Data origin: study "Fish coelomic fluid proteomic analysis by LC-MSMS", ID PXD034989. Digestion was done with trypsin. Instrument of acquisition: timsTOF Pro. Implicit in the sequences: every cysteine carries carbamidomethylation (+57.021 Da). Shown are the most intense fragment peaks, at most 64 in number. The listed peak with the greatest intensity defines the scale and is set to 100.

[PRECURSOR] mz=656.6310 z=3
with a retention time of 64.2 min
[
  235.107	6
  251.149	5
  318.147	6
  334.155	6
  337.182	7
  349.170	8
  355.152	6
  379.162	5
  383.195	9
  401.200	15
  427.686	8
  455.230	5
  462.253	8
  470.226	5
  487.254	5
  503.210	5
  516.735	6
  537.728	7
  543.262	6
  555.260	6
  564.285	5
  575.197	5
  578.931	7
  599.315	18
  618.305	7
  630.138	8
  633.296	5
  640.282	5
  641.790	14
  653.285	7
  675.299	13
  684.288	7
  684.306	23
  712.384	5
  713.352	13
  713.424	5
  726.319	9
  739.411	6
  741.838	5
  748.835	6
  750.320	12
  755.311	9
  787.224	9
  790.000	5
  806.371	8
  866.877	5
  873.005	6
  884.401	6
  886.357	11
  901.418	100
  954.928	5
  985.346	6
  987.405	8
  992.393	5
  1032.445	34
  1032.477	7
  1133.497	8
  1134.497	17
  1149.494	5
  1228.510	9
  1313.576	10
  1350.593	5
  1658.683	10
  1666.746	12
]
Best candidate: AETGLESFTMGMNHLSDK [high]
Monoisotopic mass: 1966.8765 Da | Bonds covered: 11 of 17 | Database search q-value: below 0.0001 | From protein: Cathepsin propeptide inhibitor domain-containing protein (A0A674F6M3) | Neutral mass: 1966.871 Da
Matched peaks: 349.170 (y3) | 462.253 (y4) | 599.315 (y5) | 713.352 (y6) | 901.418 (y8) | 1032.445 (y9) | 516.735 (y9++) | 1133.497 (y10) | 684.306 (y12++) | 748.835 (y13++) | 1666.746 (y15) | 884.401 (y16++) | 1350.593 (y12-NH3) | 675.299 (y12-H2O++) | 235.107 (SF internal) | 251.149 (HL internal) | 401.200 (ETGL internal)